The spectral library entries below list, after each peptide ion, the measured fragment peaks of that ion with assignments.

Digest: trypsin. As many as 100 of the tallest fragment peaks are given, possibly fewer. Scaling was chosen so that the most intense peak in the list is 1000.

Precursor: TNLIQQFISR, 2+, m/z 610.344
  101.0701/94 imm(Q)
  110.0739/341
  120.0805/1000 imm(F)
  129.0959/202
  136.0753/183
  143.0943/52
  157.1319/101
  159.0869/96
  167.0450/55
  175.1188/328 y1
  180.1013/201
  187.1081/54
  195.0401/87
  201.1102/80
  203.0968/38
  212.0702/156
  216.1005/278 b2
  218.1445/99
  221.0862/102
  223.1439/47
  229.0973/205
  239.0946/57
  244.1112/124
  249.1237/179
  252.1349/71
  259.1260/67
  261.1311/235
  263.1113/71
  267.1377/117
  281.1279/166
  285.0312/93
  293.2182/75
  295.1209/94
  298.2055/227
  299.0615/84
  311.1876/70
  313.1243/529
  332.1797/50
  342.1090/48
  352.1977/45
  355.0702/504
  360.1575/93
  362.2094/58
  369.2516/260
  394.2338/83
  398.2415/54
  426.2162/221
  445.2528/99
  480.2177/104
  522.3078/77 y4
  546.2972/85
  553.2352/70
  565.2791/75
  588.3271/176
  650.3602/126 y5
  657.3564/101
  666.3260/94
  699.3563/123
  716.3837/224
  732.3802/155
  762.3506/184
  765.3898/73
  778.4230/374 y6
  813.3933/101
  831.4136/233
  836.4243/104
  845.4676/168 b7
  891.5053/240 y7
  978.4819/141
  1004.5881/105 y8
  1075.5385/137
  1076.5291/246
  1146.5740/150
  1246.6298/147
Posterior probability: 99%

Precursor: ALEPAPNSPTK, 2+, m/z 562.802
  102.0547/186 imm(E)
  112.0684/60
  116.0728/85
  120.0807/115
  127.0806/151
  129.0978/484
  130.0739/118
  136.0759/221
  141.0947/146
  143.1022/197
  145.0759/36
  147.1069/226
  157.1317/680 a2
  159.0757/49
  161.0921/37
  169.0975/157
  171.0831/188
  173.1010/82
  175.1192/176
  181.0972/31
  183.1108/56
  185.1259/490 b2
  187.0877/74
  189.0866/57
  192.1024/29
  199.0925/58
  201.1137/72
  201.1440/110
  204.1340/48
  209.0936/39
  212.1026/40
  215.1398/34
  217.1071/61
  219.1352/401
  226.1263/76
  228.1274/51
  235.1180/33
  240.1195/44
  244.1442/87
  299.1329/59 PNS internal
  301.1906/26
  311.1769/36
  314.1718/73 b3
  345.2130/80 y3
  432.2488/75 y4
  449.2113/28
  467.2218/37 PAPNS internal
  474.2276/36
  478.2296/58
  500.2639/47
  543.3123/110
  544.2886/90
  546.2896/60 y5
  625.3273/81 y6-H2O
  643.3407/713 y6
  643.3430/212
  663.3118/35
  688.3342/63
  713.3559/42
  714.3782/205 y7
  748.3571/59
  755.3726/75
  767.3540/68
  779.3663/36
  793.4091/45
  811.4308/1000 y8
  811.4335/184
  841.4079/64
  922.4606/128 y9-H2O
  940.4752/131 y9
  1027.5824/49
  1045.5925/57
  1107.5435/121
  1123.5922/371
  1125.5759/471
  1253.6713/145
  1293.6477/69
  1310.6979/318
  1358.6508/39
  1393.7218/190
  1457.7275/123
Posterior probability: 99%

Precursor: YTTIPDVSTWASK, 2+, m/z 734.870
  101.0728/48
  120.0806/52
  129.1014/190 y1-H2O
  136.0760/172 imm(Y)
  147.1124/49 y1
  156.1075/60
  159.0900/22 imm(W)
  169.1282/96
  171.1009/26
  174.1593/79
  185.1098/37
  187.1359/78
  192.1018/50
  199.1536/74
  201.1124/29
  211.1325/19
  213.1023/33
  216.1054/29
  227.1507/48
  234.1449/35 y2
  237.1220/82 a2
  242.1537/29
  247.1081/97 b2-H2O
  261.1499/26
  265.1188/65 b2
  270.1529/18
  296.1886/42
  298.1769/17
  311.1699/50
  330.1451/187
  348.1557/410 b3-H2O
  355.2355/28
  366.1676/57 b3
  399.1845/19 PDVS internal
  415.2344/33
  424.2511/75
  433.2506/29
  442.2644/54
  451.2526/37
  461.2410/50 b4-H2O
  481.2079/53
  491.2584/72 y4
  511.2607/25
  557.3005/23
  592.3094/35 y5
  595.2216/19
  627.3993/29
  628.3279/66
  656.3378/44
  668.3106/33
  679.3397/71 y6
  686.3209/35
  701.2855/98
  708.3105/52
  739.3408/37
  757.3585/55
  770.3809/22
  773.4058/21
  778.4115/71 y7
  788.3940/33
  798.3409/25
  814.3734/72
  817.5089/34
  819.4357/56
  836.4122/29
  844.3875/20
  846.3838/30
  854.4193/487
  854.4232/189
  870.3831/20
  893.4366/46 y8
  911.4294/36
  916.4893/769
  920.4880/40
  943.3979/21
  953.4834/53
  961.4052/177
  972.4789/46 y9-H2O
  990.4858/125
  990.4892/1000 y9
  1010.4911/21
  1029.5712/40
  1046.5011/26
  1050.5345/25
  1050.5404/110
  1056.4900/21
  1067.5479/20
  1074.4880/204
  1103.5802/50 y10
  1116.6016/63
  1154.5831/40
  1163.6174/32
  1171.5365/38
  1204.6201/82 y11
  1226.6516/28
  1269.6224/23
  1270.6174/30
  1379.6504/27
  1398.6810/63
  1450.7178/49
Posterior probability: 99%

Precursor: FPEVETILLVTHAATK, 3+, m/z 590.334
  102.0550/21 imm(E)
  110.0708/34 imm(H)
  120.0805/297 imm(F)
  130.0839/43 y1-NH3
  133.0608/15
  136.0754/65
  147.1125/73 y1
  159.0919/14
  173.1285/13
  177.1021/23
  183.1127/45
  185.1600/197
  187.1231/34
  200.1337/237
  205.0959/14
  211.1442/11
  213.1551/120
  215.1383/21
  217.1339/50 a2
  233.1645/38
  239.1141/17
  245.1549/81
  249.1488/28
  261.1602/33
  276.1345/13
  281.1969/18
  294.1817/25
  299.1717/16
  310.1506/24 THA internal
  319.1753/101
  326.1870/82
  330.1640/26 VET internal
  344.1820/24 ETI internal
  347.1714/87
  361.2101/23
  364.2091/25 y7++
  381.1907/30 THAA internal
  390.2336/92 y4
  398.2386/26
  409.2170/19 VTHA internal
  415.2337/31
  427.2101/26
  432.2615/66
  445.2210/82
  455.2126/78 PEVE internal
  457.2360/40
  460.2587/69
  469.3801/50
  473.2185/112
  491.2273/128
  519.2230/1000
  527.3060/71
  544.2605/37
  572.2456/19
  628.3412/264 y6
  651.3336/57
  669.3433/64 PEVETI internal
  685.3153/48 b6-H2O
  703.3479/76
  727.4088/243 y7
  755.4085/72
  782.4308/52
  798.4095/51 b7-H2O
  804.4262/111
  816.4178/66 b7
  840.4945/201 y8
  840.4976/34
  854.4750/81
  901.4929/38
  929.5039/34 b8
  951.5039/170
  953.5911/107 y9
  967.5635/134
  1066.6447/42 y10
  1167.7266/27 y11
  1340.8114/56
  1583.8970/51
  1621.9197/77 y15
Posterior probability: 99%